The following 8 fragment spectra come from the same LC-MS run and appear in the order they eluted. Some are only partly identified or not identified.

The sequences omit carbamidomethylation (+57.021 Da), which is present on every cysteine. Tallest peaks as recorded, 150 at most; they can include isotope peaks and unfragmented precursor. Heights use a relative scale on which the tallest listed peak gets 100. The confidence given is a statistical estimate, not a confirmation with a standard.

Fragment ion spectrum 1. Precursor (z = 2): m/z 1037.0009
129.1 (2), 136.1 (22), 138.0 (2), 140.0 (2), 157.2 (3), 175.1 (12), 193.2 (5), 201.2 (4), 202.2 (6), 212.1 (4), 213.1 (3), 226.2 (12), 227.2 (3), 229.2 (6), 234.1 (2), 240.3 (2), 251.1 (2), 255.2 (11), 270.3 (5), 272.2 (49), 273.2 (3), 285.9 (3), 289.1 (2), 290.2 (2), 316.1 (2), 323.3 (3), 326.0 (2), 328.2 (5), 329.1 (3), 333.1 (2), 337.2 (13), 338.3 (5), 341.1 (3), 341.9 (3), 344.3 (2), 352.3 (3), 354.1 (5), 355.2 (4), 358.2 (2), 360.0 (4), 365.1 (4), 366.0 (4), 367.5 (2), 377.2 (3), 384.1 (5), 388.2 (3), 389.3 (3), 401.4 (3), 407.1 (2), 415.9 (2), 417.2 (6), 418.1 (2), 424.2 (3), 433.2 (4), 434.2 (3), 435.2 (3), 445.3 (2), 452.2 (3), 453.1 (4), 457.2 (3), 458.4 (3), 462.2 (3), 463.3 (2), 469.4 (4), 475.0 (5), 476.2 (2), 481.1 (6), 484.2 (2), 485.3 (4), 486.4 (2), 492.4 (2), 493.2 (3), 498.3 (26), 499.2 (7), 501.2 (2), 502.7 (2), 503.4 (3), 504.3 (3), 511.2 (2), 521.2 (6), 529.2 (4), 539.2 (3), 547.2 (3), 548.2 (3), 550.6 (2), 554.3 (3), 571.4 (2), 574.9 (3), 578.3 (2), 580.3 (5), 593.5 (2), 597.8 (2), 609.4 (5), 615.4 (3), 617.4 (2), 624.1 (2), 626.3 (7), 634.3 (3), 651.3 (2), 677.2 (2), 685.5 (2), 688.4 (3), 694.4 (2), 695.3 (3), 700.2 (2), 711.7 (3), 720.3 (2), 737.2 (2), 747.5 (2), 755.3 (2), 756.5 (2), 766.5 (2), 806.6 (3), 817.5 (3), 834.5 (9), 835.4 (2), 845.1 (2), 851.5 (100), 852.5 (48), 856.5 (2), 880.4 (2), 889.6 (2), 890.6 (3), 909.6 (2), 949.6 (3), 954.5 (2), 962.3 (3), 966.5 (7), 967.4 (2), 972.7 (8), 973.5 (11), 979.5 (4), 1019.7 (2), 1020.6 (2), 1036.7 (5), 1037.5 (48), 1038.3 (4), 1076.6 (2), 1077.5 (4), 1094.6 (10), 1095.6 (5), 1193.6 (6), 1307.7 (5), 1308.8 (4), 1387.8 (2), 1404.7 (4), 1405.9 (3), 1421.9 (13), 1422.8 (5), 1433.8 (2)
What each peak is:
175.1  y1+
272.2  y2+
498.3  y4+
626.3  y5+
851.5  y7+
966.5  y8+
1094.6  y9+
1193.6  y10+
1307.7  y11+
1421.9  y12+
202.2  b3+
365.1  b4+
452.2  b5+
539.2  b6+
880.4  b9+
979.5  b10+
255.2  y2-NH3+
609.4  y5-NH3+
834.5  y7-NH3+
1076.6  y9-H2O+
1077.5  y9-NH3+
1404.7  y12-NH3+
521.2  b6-H2O+
634.3  b7-H2O+
337.2  a4+
424.2  a5+
511.2  a6+
136.1  imm. Y
499.2  y4+ isotope
835.4  y7-NH3+ isotope
852.5  y7+ isotope
967.4  y8+ isotope
1095.6  y9+ isotope
1308.8  y11+ isotope
1422.8  y12+ isotope
Sequences that fit:
#1 SGGYSSINNVQDPQKPEPR - 0.99

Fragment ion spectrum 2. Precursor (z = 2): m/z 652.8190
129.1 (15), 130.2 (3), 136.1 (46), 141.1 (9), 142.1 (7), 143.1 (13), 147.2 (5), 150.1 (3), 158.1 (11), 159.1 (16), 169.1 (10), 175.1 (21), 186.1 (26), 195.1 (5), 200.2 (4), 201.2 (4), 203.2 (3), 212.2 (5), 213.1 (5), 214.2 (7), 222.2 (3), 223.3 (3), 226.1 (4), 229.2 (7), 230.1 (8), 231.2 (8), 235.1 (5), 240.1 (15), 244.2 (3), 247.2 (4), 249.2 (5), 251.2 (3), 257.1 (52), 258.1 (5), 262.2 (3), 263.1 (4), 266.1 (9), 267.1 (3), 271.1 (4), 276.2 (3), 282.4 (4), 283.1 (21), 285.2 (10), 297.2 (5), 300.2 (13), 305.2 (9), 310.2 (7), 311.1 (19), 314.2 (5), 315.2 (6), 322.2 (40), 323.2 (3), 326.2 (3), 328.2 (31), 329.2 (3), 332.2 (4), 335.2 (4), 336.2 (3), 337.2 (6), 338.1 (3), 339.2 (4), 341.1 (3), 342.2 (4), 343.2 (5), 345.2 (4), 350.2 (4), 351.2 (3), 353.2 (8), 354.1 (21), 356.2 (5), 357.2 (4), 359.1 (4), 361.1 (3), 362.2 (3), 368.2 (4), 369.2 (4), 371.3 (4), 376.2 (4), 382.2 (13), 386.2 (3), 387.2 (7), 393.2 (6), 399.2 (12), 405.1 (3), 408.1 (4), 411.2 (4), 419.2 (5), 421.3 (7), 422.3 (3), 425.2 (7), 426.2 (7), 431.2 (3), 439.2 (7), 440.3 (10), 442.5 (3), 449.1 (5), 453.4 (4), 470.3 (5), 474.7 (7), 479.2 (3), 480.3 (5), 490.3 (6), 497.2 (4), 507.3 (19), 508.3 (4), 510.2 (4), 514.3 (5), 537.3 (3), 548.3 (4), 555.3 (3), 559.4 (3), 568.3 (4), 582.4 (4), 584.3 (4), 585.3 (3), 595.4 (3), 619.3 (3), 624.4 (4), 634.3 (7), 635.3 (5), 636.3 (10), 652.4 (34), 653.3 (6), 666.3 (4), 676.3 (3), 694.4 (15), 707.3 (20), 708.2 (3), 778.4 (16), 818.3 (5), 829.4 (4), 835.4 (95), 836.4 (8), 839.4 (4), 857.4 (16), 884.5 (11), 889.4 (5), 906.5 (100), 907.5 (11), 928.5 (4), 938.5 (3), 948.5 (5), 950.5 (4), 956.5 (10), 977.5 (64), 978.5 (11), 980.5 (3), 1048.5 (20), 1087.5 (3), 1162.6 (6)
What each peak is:
175.1  y1+
322.2  y2+
393.2  y3+
507.3  y4+
636.3  y5+
707.3  y6+
778.4  y7+
835.4  y8+
906.5  y9+
977.5  y10+
1048.5  y11+
1162.6  y12+
143.1  b2+
257.1  b3+
328.2  b4+
399.2  b5+
470.3  b6+
158.1  y1-NH3+
305.2  y2-NH3+
376.2  y3-NH3+
490.3  y4-NH3+
619.3  y5-NH3+
818.3  y8-NH3+
889.4  y9-NH3+
240.1  b3-NH3+
310.2  b4-H2O+
311.1  b4-NH3+
382.2  b5-NH3+
510.2  b7-NH3+
300.2  a4+
371.3  a5+
884.5  a11+
508.3  y4+ isotope
708.2  y6+ isotope
836.4  y8+ isotope
907.5  y9+ isotope
978.5  y10+ isotope
Sequences that fit:
#1 AANAAAGAAENAFR - 0.99

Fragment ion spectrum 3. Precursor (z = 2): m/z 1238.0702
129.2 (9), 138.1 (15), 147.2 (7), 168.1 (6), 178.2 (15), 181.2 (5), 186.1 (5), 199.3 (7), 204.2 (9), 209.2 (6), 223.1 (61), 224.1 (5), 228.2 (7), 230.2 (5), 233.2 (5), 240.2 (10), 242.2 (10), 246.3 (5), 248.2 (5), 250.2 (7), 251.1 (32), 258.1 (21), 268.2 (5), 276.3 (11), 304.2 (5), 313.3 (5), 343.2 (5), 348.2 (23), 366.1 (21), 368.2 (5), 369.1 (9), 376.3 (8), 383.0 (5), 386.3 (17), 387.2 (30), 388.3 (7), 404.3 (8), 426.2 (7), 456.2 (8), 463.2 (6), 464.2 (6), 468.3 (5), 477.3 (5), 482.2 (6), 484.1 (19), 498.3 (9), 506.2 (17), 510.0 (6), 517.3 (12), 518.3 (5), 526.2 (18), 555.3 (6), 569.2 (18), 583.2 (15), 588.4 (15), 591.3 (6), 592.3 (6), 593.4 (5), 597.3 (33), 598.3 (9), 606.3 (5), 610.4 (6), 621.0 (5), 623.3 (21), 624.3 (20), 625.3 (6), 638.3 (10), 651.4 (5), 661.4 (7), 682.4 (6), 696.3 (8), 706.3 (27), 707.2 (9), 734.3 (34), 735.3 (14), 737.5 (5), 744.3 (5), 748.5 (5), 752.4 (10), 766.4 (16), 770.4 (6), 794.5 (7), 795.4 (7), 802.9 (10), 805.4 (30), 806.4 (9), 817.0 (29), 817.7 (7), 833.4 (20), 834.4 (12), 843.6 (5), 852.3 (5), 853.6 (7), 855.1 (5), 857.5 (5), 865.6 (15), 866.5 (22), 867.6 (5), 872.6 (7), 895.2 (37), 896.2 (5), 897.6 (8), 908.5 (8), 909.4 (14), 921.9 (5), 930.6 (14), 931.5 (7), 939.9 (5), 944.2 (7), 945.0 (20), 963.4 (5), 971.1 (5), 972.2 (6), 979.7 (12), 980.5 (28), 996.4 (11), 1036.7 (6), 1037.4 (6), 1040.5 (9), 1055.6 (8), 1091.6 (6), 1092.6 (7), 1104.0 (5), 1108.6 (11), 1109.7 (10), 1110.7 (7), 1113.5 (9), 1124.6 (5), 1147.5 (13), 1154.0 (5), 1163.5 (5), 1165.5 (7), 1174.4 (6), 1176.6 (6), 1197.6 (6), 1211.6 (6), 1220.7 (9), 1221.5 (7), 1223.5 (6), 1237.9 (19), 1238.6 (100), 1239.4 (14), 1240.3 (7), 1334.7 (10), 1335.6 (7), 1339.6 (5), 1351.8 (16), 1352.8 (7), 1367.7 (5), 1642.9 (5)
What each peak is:
147.2  y1+
276.3  y2+
404.3  y3+
517.3  y4+
588.4  y5+
744.3  y7+
843.6  y8+
1108.6  y10+
1351.8  y12+
1642.9  y14+
939.9  y16++
1055.6  y18++
251.1  b2+
366.1  b3+
526.2  b4+
597.3  b5+
734.3  b6+
833.4  b7+
996.4  b8+
1124.6  b9+
1367.7  b11+
817.0  b13++
866.5  b14++
387.2  y3-NH3+
1104.0  y19-H2O++
233.2  b2-H2O+
348.2  b3-H2O+
223.1  a2+
498.3  a4+
569.2  a5+
706.3  a6+
805.4  a7+
1339.6  a11+
1220.7  y11-NH3+ or b10-H2O+
388.3  y3-NH3+ isotope
518.3  y4+ isotope
598.3  b5+ isotope
735.3  b6+ isotope
834.4  b7+ isotope
1352.8  y12+ isotope
Sequences that fit:
#1 HIDCAHVYQNENEVGVAIQEK + a sodium ion in place of a proton (+21.982 Da) (site open) - 0.90

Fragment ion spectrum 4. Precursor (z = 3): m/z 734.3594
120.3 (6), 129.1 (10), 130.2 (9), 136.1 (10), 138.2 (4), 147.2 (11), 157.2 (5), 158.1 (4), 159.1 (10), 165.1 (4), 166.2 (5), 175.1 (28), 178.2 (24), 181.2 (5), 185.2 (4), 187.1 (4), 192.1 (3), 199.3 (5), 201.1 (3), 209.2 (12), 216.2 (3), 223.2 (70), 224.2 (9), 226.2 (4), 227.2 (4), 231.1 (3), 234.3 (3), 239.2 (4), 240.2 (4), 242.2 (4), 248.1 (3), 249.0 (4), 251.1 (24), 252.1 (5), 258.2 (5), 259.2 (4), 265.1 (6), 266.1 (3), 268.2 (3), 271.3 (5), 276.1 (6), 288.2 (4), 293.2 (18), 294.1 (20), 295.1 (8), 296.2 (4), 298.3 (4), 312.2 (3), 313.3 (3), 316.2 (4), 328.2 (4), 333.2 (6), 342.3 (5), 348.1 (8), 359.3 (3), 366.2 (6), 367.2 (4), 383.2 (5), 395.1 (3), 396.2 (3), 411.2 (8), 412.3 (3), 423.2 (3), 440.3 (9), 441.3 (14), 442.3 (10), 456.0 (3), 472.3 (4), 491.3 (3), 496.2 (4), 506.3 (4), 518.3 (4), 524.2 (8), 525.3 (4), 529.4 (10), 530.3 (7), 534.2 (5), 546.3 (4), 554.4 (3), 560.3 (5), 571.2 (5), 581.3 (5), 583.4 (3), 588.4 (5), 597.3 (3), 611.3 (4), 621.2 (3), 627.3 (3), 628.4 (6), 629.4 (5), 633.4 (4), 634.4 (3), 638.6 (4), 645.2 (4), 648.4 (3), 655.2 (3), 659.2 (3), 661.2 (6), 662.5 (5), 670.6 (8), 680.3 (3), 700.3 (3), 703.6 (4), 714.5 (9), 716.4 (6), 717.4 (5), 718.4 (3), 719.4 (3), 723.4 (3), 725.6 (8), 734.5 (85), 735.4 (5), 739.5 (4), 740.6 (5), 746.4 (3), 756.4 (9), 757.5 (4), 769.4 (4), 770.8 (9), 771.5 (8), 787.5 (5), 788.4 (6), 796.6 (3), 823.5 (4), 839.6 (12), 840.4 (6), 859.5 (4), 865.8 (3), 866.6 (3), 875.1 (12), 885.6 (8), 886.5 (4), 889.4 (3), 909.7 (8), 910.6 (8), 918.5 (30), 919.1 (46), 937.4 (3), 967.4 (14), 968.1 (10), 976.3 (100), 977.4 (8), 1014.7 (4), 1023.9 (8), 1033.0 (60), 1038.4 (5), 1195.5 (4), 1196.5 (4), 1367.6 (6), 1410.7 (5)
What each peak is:
175.1  y1+
288.2  y2+
359.3  y3+
472.3  y4+
529.4  y5+
628.4  y6+
756.4  y7+
885.6  y8+
770.8  y13++
839.6  y14++
875.1  y15++
918.5  y16++
976.3  y17++
1033.0  y18++
251.1  b2+
366.2  b3+
524.2  b5+
661.2  b6+
937.4  b8+
223.2  a2+
714.5  y12++ or b12-H2O++
136.1  imm. Y
757.5  y7+ isotope
886.5  y8+ isotope
Sequences that fit:
#1 HIDSAHLYNNEEQVGLAIR plus a sodium ion in place of a proton (+21.982 Da), site not determined - 0.90

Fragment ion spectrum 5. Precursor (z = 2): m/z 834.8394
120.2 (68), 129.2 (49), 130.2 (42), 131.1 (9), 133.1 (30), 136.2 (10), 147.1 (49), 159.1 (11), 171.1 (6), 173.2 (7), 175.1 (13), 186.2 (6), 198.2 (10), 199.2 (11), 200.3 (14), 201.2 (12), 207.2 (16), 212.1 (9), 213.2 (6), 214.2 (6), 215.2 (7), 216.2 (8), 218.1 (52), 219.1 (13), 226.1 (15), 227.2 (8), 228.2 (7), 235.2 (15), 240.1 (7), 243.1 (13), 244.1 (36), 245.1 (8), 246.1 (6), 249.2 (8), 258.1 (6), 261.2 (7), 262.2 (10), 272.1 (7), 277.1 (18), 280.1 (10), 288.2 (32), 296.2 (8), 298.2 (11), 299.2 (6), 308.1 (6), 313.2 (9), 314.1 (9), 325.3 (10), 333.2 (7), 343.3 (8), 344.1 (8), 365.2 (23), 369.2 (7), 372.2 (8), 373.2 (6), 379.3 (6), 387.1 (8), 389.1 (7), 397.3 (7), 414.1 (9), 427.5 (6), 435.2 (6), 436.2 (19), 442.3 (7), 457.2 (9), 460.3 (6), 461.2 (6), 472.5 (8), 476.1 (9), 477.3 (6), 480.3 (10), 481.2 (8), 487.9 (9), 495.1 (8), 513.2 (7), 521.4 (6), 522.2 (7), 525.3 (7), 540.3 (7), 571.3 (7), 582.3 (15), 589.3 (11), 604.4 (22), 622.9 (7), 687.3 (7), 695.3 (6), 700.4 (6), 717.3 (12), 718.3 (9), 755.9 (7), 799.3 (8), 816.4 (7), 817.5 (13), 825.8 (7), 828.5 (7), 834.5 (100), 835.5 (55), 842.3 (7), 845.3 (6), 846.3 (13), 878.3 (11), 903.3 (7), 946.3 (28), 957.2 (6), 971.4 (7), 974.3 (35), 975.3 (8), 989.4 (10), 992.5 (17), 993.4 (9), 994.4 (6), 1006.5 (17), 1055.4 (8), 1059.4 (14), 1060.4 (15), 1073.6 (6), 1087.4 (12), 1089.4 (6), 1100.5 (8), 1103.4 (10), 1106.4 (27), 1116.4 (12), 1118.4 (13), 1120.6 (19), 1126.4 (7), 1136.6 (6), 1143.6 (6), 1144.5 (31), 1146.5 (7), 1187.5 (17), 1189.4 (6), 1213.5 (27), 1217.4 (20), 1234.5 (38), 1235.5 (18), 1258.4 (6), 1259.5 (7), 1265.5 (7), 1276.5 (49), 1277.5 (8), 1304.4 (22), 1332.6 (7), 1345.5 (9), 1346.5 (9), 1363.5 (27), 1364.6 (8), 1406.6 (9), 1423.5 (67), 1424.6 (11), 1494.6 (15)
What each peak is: -
Sequences that fit: unidentified

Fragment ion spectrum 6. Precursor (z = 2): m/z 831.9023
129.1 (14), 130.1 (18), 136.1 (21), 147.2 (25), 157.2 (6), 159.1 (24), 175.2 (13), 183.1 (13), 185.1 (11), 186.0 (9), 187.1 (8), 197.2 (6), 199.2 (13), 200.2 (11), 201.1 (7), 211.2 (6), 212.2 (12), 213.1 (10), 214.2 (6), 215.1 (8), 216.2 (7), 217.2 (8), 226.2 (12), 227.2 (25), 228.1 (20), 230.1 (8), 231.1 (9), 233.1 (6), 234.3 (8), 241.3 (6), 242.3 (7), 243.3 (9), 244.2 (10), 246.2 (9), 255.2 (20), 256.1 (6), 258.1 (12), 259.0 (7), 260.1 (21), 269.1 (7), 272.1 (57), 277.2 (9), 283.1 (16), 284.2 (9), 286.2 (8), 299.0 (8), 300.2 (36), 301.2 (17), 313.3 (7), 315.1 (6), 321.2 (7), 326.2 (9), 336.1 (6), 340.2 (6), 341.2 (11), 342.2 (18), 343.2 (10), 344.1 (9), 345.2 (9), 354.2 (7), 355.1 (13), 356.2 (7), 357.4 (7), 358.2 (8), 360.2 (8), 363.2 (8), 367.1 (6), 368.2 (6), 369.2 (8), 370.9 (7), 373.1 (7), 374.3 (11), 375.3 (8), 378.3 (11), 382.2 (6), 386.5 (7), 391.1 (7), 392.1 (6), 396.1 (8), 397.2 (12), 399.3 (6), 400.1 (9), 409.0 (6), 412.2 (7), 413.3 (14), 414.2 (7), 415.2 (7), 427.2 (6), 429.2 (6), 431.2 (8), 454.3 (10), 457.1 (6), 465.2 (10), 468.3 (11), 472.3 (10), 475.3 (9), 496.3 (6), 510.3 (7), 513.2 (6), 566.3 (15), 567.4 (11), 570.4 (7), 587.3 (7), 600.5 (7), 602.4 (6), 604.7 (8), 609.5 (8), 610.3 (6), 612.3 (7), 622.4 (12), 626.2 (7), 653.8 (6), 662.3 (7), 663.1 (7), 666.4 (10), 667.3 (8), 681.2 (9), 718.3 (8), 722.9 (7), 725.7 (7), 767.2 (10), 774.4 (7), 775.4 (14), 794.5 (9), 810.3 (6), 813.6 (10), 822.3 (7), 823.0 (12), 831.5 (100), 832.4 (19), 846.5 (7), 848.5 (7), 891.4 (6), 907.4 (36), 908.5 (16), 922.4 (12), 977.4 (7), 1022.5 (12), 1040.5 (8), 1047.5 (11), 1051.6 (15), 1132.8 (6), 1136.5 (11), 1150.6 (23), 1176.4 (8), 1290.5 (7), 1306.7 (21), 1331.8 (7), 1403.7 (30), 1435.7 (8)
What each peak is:
147.2  y1+
260.1  y2+
454.3  y4+
775.4  y7+
922.4  y8+
1051.6  y9+
1150.6  y10+
1306.7  y12+
1435.7  y13+
513.2  b5+
1403.7  b13+
130.1  y1-NH3+
242.3  y2-H2O+
211.2  b2-NH3+
340.2  b3-NH3+
496.3  b5-NH3+
397.2  b4-NH3+ or y3+
823.0  precursor-H2O++
136.1  imm. Y
Sequences that fit:
#1 LNEGVVEFASYGDLK and a sodium ion in place of a proton (+21.982 Da), position not fixed by the fragments - 0.90
#2 WLLLNDPEDTSSGSK at M+1 - 0.05
The evidence is split between these peptides.

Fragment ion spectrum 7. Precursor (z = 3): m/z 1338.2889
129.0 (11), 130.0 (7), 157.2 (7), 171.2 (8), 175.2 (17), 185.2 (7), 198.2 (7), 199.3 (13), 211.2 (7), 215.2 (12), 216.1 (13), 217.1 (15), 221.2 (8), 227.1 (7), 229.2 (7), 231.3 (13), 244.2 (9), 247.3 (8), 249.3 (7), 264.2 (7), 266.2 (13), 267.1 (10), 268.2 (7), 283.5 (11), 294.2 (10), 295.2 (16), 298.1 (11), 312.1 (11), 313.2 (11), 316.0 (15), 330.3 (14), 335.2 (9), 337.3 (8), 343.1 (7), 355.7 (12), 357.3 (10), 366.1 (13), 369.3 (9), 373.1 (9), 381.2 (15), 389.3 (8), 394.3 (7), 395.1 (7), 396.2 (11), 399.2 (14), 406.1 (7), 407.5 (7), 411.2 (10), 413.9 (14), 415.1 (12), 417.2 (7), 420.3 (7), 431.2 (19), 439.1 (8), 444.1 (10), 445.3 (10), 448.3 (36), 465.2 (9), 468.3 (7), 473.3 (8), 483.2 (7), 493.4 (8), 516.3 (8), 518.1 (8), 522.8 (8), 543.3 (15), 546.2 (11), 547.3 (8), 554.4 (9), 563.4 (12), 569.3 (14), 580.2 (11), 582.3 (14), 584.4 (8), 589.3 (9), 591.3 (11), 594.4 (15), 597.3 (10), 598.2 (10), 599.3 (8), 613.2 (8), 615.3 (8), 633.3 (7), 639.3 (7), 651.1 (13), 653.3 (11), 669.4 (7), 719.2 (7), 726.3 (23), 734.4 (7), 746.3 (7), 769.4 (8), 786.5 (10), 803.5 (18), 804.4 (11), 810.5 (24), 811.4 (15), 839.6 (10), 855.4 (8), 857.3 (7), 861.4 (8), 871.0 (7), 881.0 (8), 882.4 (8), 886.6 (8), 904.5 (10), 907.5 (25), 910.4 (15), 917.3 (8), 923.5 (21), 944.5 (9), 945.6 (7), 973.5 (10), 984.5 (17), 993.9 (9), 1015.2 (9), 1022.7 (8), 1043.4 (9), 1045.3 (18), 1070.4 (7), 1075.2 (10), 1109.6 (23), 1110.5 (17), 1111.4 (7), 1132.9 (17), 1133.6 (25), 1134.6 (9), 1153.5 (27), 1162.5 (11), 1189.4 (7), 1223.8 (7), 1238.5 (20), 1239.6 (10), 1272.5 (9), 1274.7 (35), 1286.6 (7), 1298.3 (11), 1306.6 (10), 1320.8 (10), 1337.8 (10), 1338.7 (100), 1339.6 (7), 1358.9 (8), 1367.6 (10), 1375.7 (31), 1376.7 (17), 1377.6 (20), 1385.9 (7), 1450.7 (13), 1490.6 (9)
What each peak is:
175.2  y1+
420.3  y4+
594.4  y6+
810.5  y8+
923.5  y9+
1022.7  y10+
1109.6  y11+
1238.5  y12+
1375.7  y13+
1490.6  y14+
1132.9  y33+++
216.1  b2+
330.3  b3+
431.2  b4+
615.3  b6+
157.2  y1-H2O+
244.2  y2-H2O+
597.3  b6-H2O+
811.4  y8+ isotope
1110.5  y11+ isotope
1239.6  y12+ isotope
1376.7  y13+ isotope
Sequences that fit:
#1 QSNTPSPPVSTFSSGTSTTSDIEVLDHESVISESSASSR at M+2 - 0.90

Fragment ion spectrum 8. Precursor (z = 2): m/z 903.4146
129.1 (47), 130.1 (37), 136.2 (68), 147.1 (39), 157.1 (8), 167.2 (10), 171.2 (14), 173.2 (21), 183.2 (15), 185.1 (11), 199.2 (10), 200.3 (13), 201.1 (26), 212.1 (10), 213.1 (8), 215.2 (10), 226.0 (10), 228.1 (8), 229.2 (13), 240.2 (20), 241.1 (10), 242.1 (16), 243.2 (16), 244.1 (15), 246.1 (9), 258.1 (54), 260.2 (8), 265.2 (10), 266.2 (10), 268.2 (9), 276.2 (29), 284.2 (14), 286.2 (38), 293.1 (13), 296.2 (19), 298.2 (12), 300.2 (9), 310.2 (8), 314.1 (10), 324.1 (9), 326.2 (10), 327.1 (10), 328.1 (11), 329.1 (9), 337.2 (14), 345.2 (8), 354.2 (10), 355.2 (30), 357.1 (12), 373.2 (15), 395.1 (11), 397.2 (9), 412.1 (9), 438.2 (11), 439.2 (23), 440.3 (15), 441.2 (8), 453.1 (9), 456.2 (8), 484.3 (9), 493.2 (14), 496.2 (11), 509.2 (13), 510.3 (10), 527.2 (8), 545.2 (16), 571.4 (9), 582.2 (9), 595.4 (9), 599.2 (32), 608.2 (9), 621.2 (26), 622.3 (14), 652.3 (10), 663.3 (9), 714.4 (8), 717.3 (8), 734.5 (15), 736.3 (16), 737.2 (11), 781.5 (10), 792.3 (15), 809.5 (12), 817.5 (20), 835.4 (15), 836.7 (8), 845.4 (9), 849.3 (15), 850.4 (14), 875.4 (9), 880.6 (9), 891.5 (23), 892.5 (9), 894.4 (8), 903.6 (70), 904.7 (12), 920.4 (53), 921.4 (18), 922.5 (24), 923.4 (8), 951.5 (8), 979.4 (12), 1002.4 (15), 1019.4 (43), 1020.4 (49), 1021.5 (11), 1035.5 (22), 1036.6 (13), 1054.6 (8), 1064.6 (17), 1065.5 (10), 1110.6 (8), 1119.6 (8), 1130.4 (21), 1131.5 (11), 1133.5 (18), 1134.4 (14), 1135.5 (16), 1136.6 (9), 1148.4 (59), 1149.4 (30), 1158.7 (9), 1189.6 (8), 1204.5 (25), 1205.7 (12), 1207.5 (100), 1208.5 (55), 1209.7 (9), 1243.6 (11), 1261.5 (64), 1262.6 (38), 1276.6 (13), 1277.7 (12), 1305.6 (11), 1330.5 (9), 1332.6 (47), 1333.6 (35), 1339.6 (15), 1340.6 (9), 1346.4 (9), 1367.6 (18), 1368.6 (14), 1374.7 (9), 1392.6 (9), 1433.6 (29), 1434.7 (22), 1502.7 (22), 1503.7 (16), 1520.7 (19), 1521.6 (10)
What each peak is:
147.1  y1+
276.2  y2+
439.2  y3+
599.2  y4+
736.3  y5+
849.3  y6+
920.4  y7+
1019.4  y8+
1148.4  y9+
1261.5  y10+
1332.6  y11+
1433.6  y12+
717.3  y12++
1520.7  y13+
817.5  y14++
173.2  b2+
286.2  b3+
373.2  b4+
545.2  b6+
1207.5  b12+
1367.6  b13+
129.1  y1-H2O+
582.2  y4-NH3+
1002.4  y8-NH3+
1130.4  y9-H2O+
268.2  b3-H2O+
355.2  b4-H2O+
456.2  b5-H2O+
527.2  b6-H2O+
258.1  a3+
1502.7  y13-H2O+ or a14+
894.4  precursor-H2O++
136.2  imm. Y
921.4  y7+ isotope
1149.4  y9+ isotope
1208.5  b12+ isotope
1262.6  y10+ isotope
1333.6  y11+ isotope
1368.6  b13+ isotope
1434.7  y12+ isotope
1521.6  y13+ isotope
Sequences that fit:
#1 GDLSTALEVAIDCYEK + a sodium ion in place of a proton (+21.982 Da) (site open) - 0.90

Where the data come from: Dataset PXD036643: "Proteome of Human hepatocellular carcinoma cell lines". The sample originates from Homo sapiens. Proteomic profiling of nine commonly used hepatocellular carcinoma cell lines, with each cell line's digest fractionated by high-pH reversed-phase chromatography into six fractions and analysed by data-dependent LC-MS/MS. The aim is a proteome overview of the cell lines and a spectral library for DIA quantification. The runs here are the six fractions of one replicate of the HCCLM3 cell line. Recorded for this sample: run type: fraction series; strain: HCCLM3; material: cultured cells; health: hepatocellular carcinoma; medium: DMEM with 10% fetal bovine serum; extract: whole-cell lysate tryptic peptides, high-pH reversed-phase fractionated; fraction: 3. The proteins underwent trypsin digestion. Recorded with HCD fragmentation (instrument: Q Exactive HF). The fragment scans are low resolution (about ±0.5 m/z).